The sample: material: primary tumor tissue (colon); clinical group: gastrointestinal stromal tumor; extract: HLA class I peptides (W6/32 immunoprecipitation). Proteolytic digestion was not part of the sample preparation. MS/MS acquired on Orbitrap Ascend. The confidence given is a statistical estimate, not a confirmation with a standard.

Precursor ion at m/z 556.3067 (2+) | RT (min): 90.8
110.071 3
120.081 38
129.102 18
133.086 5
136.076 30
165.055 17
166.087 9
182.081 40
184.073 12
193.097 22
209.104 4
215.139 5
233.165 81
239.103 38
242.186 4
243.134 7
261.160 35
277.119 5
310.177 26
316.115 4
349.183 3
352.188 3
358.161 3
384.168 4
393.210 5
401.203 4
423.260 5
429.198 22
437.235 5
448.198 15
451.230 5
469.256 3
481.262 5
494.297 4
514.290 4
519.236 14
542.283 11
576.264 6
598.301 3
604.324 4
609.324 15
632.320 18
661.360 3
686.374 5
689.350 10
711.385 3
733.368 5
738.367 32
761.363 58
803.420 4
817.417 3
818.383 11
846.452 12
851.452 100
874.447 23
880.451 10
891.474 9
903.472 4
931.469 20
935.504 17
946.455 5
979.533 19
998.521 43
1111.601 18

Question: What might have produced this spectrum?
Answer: IFIEDAIKY
Assignment confidence: 99%

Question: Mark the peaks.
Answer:
  182.08 y1
  310.18 y2
  423.26 y3
  494.30 y4
  609.32 y5
  738.37 y6
  851.45 y7
  998.52 y8
  261.16 b2
  689.35 b6
  233.17 a2
  661.36 a6
  1111.60 parent
  215.14 int IE-CO
  242.19 int IK
  243.13 int IE
  316.12 int EDA
  358.16 int IED
  429.20 int IEDA
  120.08 imm F
  136.08 imm Y